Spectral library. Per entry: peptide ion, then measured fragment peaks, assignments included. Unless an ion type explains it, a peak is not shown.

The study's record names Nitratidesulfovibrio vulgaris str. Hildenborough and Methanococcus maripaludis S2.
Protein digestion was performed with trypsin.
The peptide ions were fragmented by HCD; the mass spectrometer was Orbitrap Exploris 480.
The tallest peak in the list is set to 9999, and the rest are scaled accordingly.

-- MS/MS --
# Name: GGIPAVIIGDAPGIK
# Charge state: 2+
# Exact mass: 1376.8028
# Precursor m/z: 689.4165
|peak|mz|rel_int|Annotation|
|:---|:---|:---|:---|
|1|129.102|1162|y1-18|
|2|130.087|362|y1-17|
|3|141.102|1921|int(PA-28)|
|4|143.118|764|int(GI-28)|
|5|147.113|968|y1|
|6|169.098|7328|int(PA)|
|7|171.114|275|int(GI)|
|8|185.166|386|int(VI-28)|
|9|200.140|372|a3|
|10|213.162|271|int(VI)|
|11|228.135|702|b3|
|12|260.199|359|y2|
|13|268.166|7665|int(GIP)|
|14|282.184|283|int(IPA)|
|15|286.142|235|int(IGD)|
|16|297.194|211|a4|
|17|325.189|421|b4|
|18|368.230|327|a5|
|19|381.251|4599|int(IPAV)|
|20|396.220|953|b5|
|21|414.272|5248|y4|
|22|485.308|3112|y5|
|23|494.335|1741|int(PAVII)|
|24|551.360|205|int(PAVIIG)|
|25|575.847|4304|y12^2|
|26|580.383|394|a7|
|27|600.335|1114|y6|
|28|608.378|698|b7|
|29|657.358|8593|y7|
|30|770.443|9999|y8|
|31|883.527|9130|y9|
|32|982.594|4116|y10|
|33|1053.637|2242|y11|
|34|1150.686|2729|y12|
Conf.: 0.90

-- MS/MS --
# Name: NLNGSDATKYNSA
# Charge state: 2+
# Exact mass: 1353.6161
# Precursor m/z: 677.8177
|peak|mz|rel_int|Annotation|
|:---|:---|:---|:---|
|1|136.076|702|imm Y|
|2|172.072|365|int(NG)|
|3|177.087|1312|y2|
|4|200.140|9999|a2|
|5|202.083|343|int(NS)|
|6|211.108|608|b2-17|
|7|228.135|4387|b2|
|8|230.150|535|int(TK)|
|9|278.115|475|int(YN)|
|10|325.151|633|b3-17|
|11|342.179|731|b3|
|12|374.131|409|int(NGSD)|
|13|399.198|430|b4|
|14|469.207|329|b5-17|
|15|582.291|1636|y5|
|16|665.325|454|y6-18|
|17|666.310|691|y6-17|
|18|683.339|1546|y6|
|19|737.344|358|y7-17|
|20|754.372|1350|y7|
|21|852.372|333|y8-17|
|22|869.402|1219|y8|
|23|956.441|912|y9|
|24|995.441|436|y10-18|
|25|996.434|613|y10-17|
|26|1013.456|2383|y10|
|27|1046.485|345|b10-18|
|28|1064.501|427|b10|
|29|1109.477|561|y11-18|
|30|1110.487|1860|y11-17|
|31|1127.500|3944|y11|
Conf.: 0.99